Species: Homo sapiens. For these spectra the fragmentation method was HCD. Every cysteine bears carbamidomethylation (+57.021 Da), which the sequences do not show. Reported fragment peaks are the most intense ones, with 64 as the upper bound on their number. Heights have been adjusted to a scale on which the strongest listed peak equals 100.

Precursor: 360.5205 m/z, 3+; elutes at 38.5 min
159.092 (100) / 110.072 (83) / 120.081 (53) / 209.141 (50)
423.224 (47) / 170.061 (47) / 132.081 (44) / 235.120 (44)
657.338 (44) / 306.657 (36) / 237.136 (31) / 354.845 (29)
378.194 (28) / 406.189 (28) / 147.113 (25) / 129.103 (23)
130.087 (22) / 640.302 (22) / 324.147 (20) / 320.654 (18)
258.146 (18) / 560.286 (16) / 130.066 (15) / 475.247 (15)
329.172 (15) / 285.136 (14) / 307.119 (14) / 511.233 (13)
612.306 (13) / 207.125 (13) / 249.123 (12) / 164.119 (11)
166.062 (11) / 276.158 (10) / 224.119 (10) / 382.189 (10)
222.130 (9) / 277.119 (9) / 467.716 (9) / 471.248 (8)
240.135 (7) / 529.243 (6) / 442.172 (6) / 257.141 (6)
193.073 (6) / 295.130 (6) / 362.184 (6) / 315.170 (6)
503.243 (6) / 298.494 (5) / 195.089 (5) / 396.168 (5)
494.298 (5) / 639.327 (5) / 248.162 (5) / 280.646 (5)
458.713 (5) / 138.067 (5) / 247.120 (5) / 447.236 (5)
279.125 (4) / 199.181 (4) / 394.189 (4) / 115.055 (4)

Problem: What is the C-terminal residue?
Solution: K, lysine.

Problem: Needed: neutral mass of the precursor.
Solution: Neutral mass = 3 × (m/z − 1.00728) = 1078.540 Da.

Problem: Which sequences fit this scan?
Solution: WHVPHFEK [almost certain, 99%]

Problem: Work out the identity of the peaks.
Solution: H immonium (110.072); F immonium (120.081); y1-18 (129.103); y2-17^2 (130.066); y1-17 (130.087); y1 (147.113); W immonium (159.092); int PH-28 (207.125); int HV-28 (209.141); int PH (235.120); int HV (237.136); int FE-28 (249.123); int HF-28 (257.141); y2-18 (258.146); y2 (276.158); int FE (277.119); y4^2 (280.646); int HF (285.136); y7^3 (298.494); y5-17^2 (320.654); b2 (324.147); b5^2 (329.172); p-17^3 (354.845); int PHF (382.189); y3 (423.224); y7^2 (447.236); int HVPH (471.248); int PHFE (511.233); y4 (560.286); b5-18 (639.327); y5-17 (640.302); b5 (657.338)